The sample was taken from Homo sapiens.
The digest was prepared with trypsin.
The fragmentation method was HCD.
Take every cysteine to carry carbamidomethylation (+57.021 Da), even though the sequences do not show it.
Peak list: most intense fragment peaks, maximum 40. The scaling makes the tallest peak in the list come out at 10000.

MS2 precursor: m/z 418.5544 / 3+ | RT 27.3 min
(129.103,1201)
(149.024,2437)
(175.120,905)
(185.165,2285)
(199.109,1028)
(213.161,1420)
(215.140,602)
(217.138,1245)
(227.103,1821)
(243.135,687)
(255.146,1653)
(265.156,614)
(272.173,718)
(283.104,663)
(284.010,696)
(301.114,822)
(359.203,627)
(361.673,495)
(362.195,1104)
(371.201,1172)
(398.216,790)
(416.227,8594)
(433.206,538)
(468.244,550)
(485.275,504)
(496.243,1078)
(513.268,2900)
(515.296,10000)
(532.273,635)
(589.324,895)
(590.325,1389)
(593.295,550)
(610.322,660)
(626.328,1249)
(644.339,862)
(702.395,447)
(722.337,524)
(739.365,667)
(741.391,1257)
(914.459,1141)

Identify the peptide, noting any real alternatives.
1. VLEGNPEVGSPR [99%]

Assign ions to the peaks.
y1 (175.120) | a2 (185.165) | internal PE-CO (199.109) | b2 (213.161) | internal LE-CO (215.140) | internal PE (227.103) | internal LE (243.135) | y2-NH3 (255.146) | y2 (272.173) | internal EGN-H2O (283.104) | internal EGN (301.114) | y3 (359.203) | y7-H2O++ (362.195) | y7++ (371.201) | y4-H2O (398.216) | y4 (416.227) | a5 (485.275) | b5-NH3 (496.243) | b5 (513.268) | y5 (515.296) | b6-NH3 (593.295) | b6 (610.322) | y6-H2O (626.328) | y6 (644.339) | b7-NH3 (722.337) | b7 (739.365) | y7 (741.391)

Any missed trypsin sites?
It has none.

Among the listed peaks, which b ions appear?
b2, b5, b6 and b7.